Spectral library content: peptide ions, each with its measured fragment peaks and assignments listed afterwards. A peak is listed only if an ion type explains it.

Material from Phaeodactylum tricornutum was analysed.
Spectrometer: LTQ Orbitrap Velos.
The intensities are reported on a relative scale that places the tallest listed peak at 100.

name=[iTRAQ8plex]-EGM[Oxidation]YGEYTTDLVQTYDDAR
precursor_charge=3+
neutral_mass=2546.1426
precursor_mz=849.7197
136.075 ... 73 "Imm-Y"
175.118 ... 13 "y1"
187.071 ... 9 "internal GE"
246.156 ... 65 "y2"
247.108 ... 11 "internal YT-H2O"
265.117 ... 14 "internal YT"
300.120 ... 10 "internal TTD-H2O"
318.129 ... 11 "internal TTD"
350.133 ... 9 "internal YGE"
361.182 ... 23 "y3"
425.686 ... 8 "y7-H2O(2+)"
434.250 ... 13 "b1"
491.275 ... 9 "b2"
638.308 ... 30 "b3"
639.273 ... 27 "y5"
740.320 ... 61 "y6"
851.354 ... 14 "y7-NH3"
858.394 ... 22 "b5"
868.378 ... 78 "y7"
923.436 ... 23 "b6-CH4SO"
967.447 ... 55 "y8"
987.436 ... 100 "b6"
1080.526 ... 17 "y9"
1150.494 ... 41 "b7"
1195.558 ... 28 "y10"
1296.611 ... 18 "y11"
1397.652 ... 14 "y12"
1403.637 ... 10 "b10-CH4SO"
1467.625 ... 41 "b10"
Match confidence: 99%

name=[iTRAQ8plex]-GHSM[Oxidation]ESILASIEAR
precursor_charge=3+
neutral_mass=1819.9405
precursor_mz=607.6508
110.071 ... 15 "Imm-H"
175.119 ... 15 "y1"
246.156 ... 29 "y2"
250.150 ... 10 "b2(2+)"
284.660 ... 11 "b3-H2O(2+)"
293.665 ... 22 "b3(2+)"
358.177 ... 13 "y3-NH3"
362.235 ... 12 "b1"
367.183 ... 24 "b4(2+)"
431.704 ... 38 "b5(2+)"
466.215 ... 75 "b6-H2O(2+)"
471.295 ... 11 "a2"
475.220 ... 79 "b6(2+)"
488.284 ... 7 "y4"
499.291 ... 18 "b2"
522.757 ... 24 "b7-H2O(2+)"
531.762 ... 14 "b7(2+)"
575.315 ... 40 "y5"
586.323 ... 11 "b3"
646.353 ... 98 "y6"
759.437 ... 100 "y7"
872.521 ... 31 "y8"
931.423 ... 7 "b6-H2O"
959.554 ... 33 "y9"
1088.597 ... 22 "y10"
Match confidence: 99%

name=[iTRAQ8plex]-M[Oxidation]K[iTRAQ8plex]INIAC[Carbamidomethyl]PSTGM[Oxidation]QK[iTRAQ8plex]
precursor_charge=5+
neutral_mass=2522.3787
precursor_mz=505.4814
133.043 ... 25 "Imm-C(cam)"
200.140 ... 9 "internal IN-CO"
228.134 ... 11 "internal IN"
305.215 ... 13 "intact tag"
442.775 ... 66 "b2(2+)"
451.316 ... 61 "y1"
499.317 ... 29 "b3(2+)"
502.786 ... 14 "y7-CH4SO(2+)"
534.786 ... 56 "y7(2+)"
556.338 ... 100 "b4(2+)"
562.346 ... 12 "y2-NH3"
579.374 ... 18 "y2"
582.801 ... 8 "y8-CH4SO(2+)"
612.882 ... 32 "b5(2+)"
614.802 ... 10 "y8(2+)"
648.399 ... 33 "b6(2+)"
728.413 ... 19 "b7(2+)"
783.432 ... 9 "y4"
1068.561 ... 10 "y7"
Match confidence: 98%

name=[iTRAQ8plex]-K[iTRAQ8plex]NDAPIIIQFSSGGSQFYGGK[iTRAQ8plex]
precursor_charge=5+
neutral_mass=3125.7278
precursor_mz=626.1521
101.071 ... 6 "Imm-Q"
136.076 ... 57 "Imm-Y"
216.098 ... 5 "internal SQ"
242.150 ... 7 "internal IQ"
364.715 ... 7 "y4(2+)"
451.314 ... 8 "y1"
483.791 ... 20 "b3(2+)"
508.334 ... 16 "y2"
519.309 ... 35 "b4(2+)"
565.357 ... 76 "y3"
567.836 ... 14 "b5(2+)"
624.379 ... 98 "b6(2+)"
680.921 ... 100 "b7(2+)"
728.421 ... 33 "y4"
737.462 ... 31 "b8(2+)"
801.492 ... 36 "b9(2+)"
875.030 ... 7 "b10(2+)"
875.483 ... 11 "y5"
Match confidence: 99%